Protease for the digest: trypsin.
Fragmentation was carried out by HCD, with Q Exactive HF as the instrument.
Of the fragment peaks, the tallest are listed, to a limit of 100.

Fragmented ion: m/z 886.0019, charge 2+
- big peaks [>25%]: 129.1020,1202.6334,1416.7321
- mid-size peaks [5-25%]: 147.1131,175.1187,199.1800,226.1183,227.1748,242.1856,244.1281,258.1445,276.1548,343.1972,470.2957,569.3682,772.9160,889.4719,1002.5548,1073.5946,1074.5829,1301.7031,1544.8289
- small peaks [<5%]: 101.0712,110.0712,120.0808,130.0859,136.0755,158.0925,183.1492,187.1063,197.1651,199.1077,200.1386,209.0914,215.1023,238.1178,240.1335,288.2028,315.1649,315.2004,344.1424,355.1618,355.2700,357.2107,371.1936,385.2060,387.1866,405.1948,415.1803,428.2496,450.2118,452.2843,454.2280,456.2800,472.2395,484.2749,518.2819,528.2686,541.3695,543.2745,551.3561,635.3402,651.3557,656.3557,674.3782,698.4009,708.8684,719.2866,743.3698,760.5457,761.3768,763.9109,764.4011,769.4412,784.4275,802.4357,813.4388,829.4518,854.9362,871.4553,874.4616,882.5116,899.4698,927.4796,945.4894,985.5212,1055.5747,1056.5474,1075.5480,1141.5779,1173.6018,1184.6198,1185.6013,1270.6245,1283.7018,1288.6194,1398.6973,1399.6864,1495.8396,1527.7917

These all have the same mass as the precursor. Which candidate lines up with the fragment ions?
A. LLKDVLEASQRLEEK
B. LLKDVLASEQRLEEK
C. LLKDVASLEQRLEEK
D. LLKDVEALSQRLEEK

D, sequence LLKDVEALSQRLEEK. Match counts for b and y ions: 20 for A, 19 for B, 19 for C and 24 for D.

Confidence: very high, 99%
Fragment matches:
| m/z | ion |
|---|---|
| 101.0712 | imm(Q) |
| 129.1020 | y1-H2O |
| 130.0859 | y1-NH3 |
| 147.1131 | y1 |
| 187.1063 | internal DV-CO |
| 199.1800 | a2 |
| 215.1023 | internal DV |
| 227.1748 | b2 |
| 242.1856 | internal LK |
| 244.1281 | internal KD |
| 258.1445 | y2-H2O |
| 276.1548 | y2 |
| 343.1972 | internal KDV |
| 344.1424 | internal DVE |
| 355.2700 | b3 |
| 357.2107 | internal LKD |
| 387.1866 | y3-H2O |
| 405.1948 | y3 |
| 415.1803 | internal DVEA |
| 452.2843 | b4-H2O |
| 456.2800 | internal LKDV |
| 470.2957 | b4 |
| 472.2395 | internal KDVE |
| 518.2819 | y4 |
| 541.3695 | a5 |
| 551.3561 | b5-H2O |
| 569.3682 | b5 |
| 651.3557 | y11++ |
| 674.3782 | y5 |
| 698.4009 | b6 |
| 708.8684 | y12++ |
| 763.9109 | y13-H2O++ |
| 764.4011 | y13-NH3++ |
| 769.4412 | b7 |
| 772.9160 | y13++ |
| 784.4275 | y6-H2O |
| 802.4357 | y6 |
| 829.4518 | y14++ |
| 871.4553 | y7-H2O |
| 889.4719 | y7 |
| 985.5212 | y8-NH3 |
| 1002.5548 | y8 |
| 1055.5747 | y9-H2O |
| 1073.5946 | y9 |
| 1184.6198 | y10-H2O |
| 1185.6013 | y10-NH3 |
| 1202.6334 | y10 |
| 1283.7018 | y11-H2O |
| 1301.7031 | y11 |
| 1399.6864 | y12-NH3 |
| 1416.7321 | y12 |
| 1495.8396 | b13 |
| 1527.7917 | y13-NH3 |
| 1544.8289 | y13 |